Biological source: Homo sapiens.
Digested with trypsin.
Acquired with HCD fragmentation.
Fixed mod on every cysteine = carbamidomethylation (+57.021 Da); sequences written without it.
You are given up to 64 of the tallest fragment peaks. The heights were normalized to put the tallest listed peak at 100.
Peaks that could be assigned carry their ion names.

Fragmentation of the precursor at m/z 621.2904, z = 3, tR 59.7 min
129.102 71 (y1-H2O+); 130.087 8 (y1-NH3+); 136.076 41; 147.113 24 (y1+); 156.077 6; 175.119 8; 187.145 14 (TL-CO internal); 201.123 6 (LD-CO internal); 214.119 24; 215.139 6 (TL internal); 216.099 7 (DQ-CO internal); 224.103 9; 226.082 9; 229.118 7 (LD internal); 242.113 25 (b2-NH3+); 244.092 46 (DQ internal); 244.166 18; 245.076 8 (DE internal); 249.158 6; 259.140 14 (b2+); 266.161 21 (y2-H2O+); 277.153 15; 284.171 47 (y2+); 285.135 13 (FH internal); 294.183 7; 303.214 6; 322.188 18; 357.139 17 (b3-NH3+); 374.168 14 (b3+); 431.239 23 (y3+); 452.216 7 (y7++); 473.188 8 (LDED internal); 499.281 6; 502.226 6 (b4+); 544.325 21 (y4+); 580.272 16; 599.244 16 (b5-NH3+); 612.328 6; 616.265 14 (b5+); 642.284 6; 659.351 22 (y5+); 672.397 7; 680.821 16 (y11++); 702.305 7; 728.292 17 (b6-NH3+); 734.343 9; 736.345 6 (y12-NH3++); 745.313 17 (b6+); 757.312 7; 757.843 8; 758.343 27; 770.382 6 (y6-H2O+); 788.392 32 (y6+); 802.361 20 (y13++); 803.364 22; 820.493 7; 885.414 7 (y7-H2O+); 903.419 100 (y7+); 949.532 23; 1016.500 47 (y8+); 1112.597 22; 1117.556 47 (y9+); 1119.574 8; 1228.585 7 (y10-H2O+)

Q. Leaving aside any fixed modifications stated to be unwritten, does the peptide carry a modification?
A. Yes: carbamylation on the N-terminus.

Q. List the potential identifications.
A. (carb)-SKDQNETLDEDLFHK, 0.99